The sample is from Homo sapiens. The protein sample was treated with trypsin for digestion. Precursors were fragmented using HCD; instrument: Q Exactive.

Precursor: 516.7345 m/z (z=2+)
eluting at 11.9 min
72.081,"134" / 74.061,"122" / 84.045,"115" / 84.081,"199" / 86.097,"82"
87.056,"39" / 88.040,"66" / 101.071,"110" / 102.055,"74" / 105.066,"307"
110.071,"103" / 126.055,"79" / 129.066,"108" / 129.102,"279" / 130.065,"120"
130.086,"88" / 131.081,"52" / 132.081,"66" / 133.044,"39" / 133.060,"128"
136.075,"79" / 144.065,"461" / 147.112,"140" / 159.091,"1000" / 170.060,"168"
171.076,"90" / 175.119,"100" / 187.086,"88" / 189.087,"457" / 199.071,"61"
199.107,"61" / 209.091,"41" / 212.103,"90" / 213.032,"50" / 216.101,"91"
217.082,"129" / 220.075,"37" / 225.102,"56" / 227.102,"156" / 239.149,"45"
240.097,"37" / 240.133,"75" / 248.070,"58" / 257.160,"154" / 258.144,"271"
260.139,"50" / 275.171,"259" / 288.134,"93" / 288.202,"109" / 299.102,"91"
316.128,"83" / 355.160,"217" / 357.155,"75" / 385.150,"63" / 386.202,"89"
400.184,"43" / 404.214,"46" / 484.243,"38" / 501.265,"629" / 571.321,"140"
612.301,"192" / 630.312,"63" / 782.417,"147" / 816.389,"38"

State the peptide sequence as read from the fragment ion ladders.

Precursor m/z 516.7345, charge 2+, neutral mass 1031.454 Da.

The y series is read from the C-terminus and starts from water plus a proton (19.018):
y1 147.112: +128.094 = K
y2 275.171: +128.059 = Q
y3 404.214: +129.043 = E
y4 501.265: +97.051 = P
y5 630.312: +129.047 = E
y6 816.389: +186.077 = W
From: last y ion; to: whole peptide (MH+); difference: 216.07 = possibly D + T, or E + S

Sequence with mass gaps: {216.07}WEPEQK.

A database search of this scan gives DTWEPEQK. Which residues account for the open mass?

- DT: calculated 216.075, observed 216.07
The peptide's calculated mass is 1031.456 Da.

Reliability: secure, 99%
Annotated peaks: 74.061 = imm T | 84.045 = imm E-H2O | 84.081 = imm K-NH3 | 88.040 = a1 | 101.071 = imm Q | 102.055 = imm E | 129.102 = y1-H2O | 130.086 = y1-NH3 | 147.112 = y1 | 159.091 = imm W | 189.087 = a2 | 199.071 = b2-H2O | 199.107 = internal-EP-CO | 209.091 = internal-EP-H2O | 217.082 = b2 | 227.102 = internal-EP | 257.160 = y2-H2O | 258.144 = y2-NH3 | 260.139 = internal-TW-CO | 275.171 = y2 | 288.134 = internal-TW | 316.128 = internal-WE | 355.160 = internal-PEQ | 385.150 = b3-H2O | 386.202 = y3-H2O | 400.184 = y6-NH3 2+ | 404.214 = y3 | 484.243 = y4-NH3 | 501.265 = y4 | 612.301 = y5-H2O | 630.312 = y5 | 816.389 = y6